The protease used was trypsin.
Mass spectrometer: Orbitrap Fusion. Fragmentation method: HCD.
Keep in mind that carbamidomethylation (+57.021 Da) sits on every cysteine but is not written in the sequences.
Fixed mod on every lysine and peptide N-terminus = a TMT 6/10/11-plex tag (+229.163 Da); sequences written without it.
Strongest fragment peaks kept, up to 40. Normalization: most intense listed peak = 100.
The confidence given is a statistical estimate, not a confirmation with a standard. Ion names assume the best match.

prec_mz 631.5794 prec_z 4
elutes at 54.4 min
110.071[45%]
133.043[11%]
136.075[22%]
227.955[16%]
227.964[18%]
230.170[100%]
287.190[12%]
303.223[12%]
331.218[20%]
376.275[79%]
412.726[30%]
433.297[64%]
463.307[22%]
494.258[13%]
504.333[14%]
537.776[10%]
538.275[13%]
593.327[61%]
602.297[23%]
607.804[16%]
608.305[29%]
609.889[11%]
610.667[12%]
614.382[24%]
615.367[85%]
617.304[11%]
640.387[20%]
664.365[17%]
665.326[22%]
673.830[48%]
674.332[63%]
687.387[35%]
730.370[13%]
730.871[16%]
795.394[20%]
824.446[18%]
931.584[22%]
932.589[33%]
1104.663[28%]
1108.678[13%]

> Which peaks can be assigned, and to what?
230.170,tag ion
376.275,y1
433.297,y2
674.332,b10++ 13C
593.327,y3
673.830,b10++
110.071,imm. H
687.387,b4
412.726,b5++
136.075,imm. Y
331.218,b1
824.446,b5
664.365,y4
730.871,b11++ 13C
607.804,b9-H2O++
730.370,b11++
494.258,b6++
538.275,b7++ 13C
303.223,a1
133.043,imm. C(cam)
537.776,b7++

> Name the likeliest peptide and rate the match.
TEVQHYSGTNIELGTACGK (99%)

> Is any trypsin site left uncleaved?
No, none.

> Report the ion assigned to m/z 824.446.
The peak at m/z 824.446 is the ion b5, which here means the first 5 residues (TEVQH), charge 1+.

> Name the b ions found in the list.
b1, b4, b5, b6, b7, b10 and b11.